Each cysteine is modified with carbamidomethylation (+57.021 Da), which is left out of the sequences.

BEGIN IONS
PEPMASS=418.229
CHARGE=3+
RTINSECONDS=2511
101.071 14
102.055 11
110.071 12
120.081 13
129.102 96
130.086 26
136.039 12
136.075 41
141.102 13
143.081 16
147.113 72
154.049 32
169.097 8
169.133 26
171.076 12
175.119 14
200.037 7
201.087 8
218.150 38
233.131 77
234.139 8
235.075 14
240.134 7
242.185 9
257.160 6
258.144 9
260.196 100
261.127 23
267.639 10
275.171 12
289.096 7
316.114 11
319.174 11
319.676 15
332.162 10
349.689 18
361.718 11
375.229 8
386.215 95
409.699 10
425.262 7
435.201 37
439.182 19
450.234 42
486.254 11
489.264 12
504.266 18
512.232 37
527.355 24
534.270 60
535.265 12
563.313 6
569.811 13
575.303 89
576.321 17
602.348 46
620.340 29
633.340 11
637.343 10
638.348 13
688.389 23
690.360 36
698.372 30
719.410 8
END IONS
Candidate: KSAYIGVVCQK
Posterior probability: 0.99
Alternatives: none close
Modified residues: only the fixed ones
Matched intensity: 33%
Stretches of unproven order: K1-Y4
Peak labels: {"y1": 147.113, "y2": 275.171, "y3": 435.201, "y4": 534.270, "y4 2+": 267.639, "y5": 633.340, "y6": 690.360, "b4": 450.234, "b5": 563.313, "b6": 620.340, "b7": 719.410, "y1-H2O": 129.102, "y1-NH3": 130.086, "y2-H2O": 257.160, "y2-NH3": 258.144, "Q immonium": 101.071, "Y immonium": 136.075}
Apparently also in the isolation window: M[+15.9949]LAEDLK (2+, m/z 418.21): y2 260.196, b2 261.127, b3 332.162, y4 504.266, y5 575.303, y6 688.389

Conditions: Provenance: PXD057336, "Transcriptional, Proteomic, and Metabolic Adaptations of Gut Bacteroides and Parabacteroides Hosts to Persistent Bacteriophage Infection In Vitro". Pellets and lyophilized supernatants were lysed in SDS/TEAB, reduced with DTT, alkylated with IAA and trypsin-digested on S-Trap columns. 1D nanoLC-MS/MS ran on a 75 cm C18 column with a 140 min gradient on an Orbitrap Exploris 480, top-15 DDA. Enzyme used for proteolysis: trypsin. Instrument: Orbitrap Exploris 480, HCD.